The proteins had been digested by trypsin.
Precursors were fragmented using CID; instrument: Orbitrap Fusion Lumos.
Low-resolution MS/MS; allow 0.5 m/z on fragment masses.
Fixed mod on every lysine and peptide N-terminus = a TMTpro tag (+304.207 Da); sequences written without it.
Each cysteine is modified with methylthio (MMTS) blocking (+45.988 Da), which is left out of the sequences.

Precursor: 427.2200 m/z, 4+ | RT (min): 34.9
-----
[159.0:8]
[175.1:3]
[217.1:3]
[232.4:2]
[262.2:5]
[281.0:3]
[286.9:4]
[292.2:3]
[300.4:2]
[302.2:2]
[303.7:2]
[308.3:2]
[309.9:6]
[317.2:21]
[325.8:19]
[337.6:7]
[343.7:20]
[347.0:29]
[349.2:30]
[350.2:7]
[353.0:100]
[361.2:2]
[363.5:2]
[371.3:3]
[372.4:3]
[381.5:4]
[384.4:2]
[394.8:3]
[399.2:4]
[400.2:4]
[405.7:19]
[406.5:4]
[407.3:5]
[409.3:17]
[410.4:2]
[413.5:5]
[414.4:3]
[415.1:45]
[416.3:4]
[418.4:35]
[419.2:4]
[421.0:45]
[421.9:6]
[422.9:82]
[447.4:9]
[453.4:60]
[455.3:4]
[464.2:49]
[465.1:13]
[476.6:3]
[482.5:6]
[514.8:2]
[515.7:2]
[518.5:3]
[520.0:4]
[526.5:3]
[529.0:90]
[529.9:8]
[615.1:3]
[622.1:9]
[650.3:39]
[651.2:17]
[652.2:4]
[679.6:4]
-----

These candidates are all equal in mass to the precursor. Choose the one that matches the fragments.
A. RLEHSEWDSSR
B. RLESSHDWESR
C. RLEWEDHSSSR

Choice A, RLEHSEWDSSR. b and y ion matches: 18 for A, 6 for B and 9 for C.

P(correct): 0.99
Ion assignments:
m/z 353.0: b6+++
m/z 529.0: b6++
m/z 422.9: precursor-H2O++++
m/z 453.4: b8+++
m/z 464.2: y4
m/z 415.1: b7+++
m/z 421.0: b4++
m/z 650.3: y5
m/z 349.2: y3
m/z 325.8: y5++
m/z 651.2: y5 M+1
m/z 465.1: y4 M+1
m/z 622.1: b7++
m/z 159.0: Imm-W
m/z 350.2: y3 M+1
m/z 262.2: y2